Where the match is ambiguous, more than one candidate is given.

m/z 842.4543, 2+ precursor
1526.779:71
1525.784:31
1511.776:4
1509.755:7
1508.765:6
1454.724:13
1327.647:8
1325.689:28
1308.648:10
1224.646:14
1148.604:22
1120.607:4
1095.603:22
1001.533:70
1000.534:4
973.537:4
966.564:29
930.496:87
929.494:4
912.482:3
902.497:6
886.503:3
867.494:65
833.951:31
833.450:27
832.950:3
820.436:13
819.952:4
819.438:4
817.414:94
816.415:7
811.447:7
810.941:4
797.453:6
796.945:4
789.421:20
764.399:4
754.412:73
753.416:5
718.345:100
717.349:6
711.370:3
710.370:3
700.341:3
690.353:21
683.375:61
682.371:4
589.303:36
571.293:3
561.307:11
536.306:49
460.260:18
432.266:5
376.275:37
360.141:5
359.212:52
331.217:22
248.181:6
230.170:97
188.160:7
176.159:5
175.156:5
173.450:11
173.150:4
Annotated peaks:
376.275: y1 +K(+229.16)
536.306: y2 +C(+57.02)
683.375: y3 +F
754.412: y4 +A
867.494: y5 +L
966.564: y6 +V
1095.603: y7 +E
1224.646: y8 +E
1325.689: y9 +T
359.212: b1 +(+229.16)-E
460.260: b2 +T
589.303: b3 +E
718.345: b4 +E
817.414: b5 +V
930.496: b6 +L
1001.533: b7 +A
1148.604: b8 +F
571.293: b3-H2O
912.482: b6-H2O
331.217: a1
432.266: a2
561.307: a3
690.353: a4
789.421: a5
902.497: a6
973.537: a7
1120.607: a8
833.450: p-H2O²⁺
360.141: internal TEE
230.170: cleaved tag
833.951: p-H2O²⁺ 13C
Match: (+229.16)-ETEEVLAFC(+57.02)K(+229.16) (confidence 0.99)
Chemical formula: C69[13C]8H124N14[15N]2O23S; Theoretical neutral mass: 1682.8955 Da; Mass error: -0.9 ppm; Explained intensity: 80%; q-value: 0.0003; Observed mass: 1682.894 Da; Order not fixed by the main ion series: none

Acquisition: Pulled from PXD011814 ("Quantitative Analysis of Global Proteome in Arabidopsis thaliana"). Organism(s): Arabidopsis thaliana. Sample conditions: material: seedling. Protease: trypsin. How were the spectra acquired? On Q Exactive, using HCD.